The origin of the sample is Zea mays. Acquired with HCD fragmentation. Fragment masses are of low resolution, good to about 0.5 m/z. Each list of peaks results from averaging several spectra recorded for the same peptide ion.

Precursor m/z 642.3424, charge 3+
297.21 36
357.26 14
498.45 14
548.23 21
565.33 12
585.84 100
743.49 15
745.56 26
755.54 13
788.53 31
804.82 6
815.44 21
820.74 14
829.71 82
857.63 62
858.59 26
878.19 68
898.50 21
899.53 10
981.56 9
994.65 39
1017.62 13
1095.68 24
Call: GLPVANDYTHLTTPAQVK
Confidence: fairly high, 90%
Runners-up: nothing close
Calculated monoisotopic mass: 1924.0054 Da; Share of listed intensity explained: 66%
Fragment matches:
- y3-17, 357.26
- y10^2, 548.23
- y16^3, 585.84
- y15-18^2, 820.74
- y15^2, 829.71
- y8, 857.63
- y8 13C, 858.59
- y16^2, 878.19
- y9, 994.65
- y10, 1095.68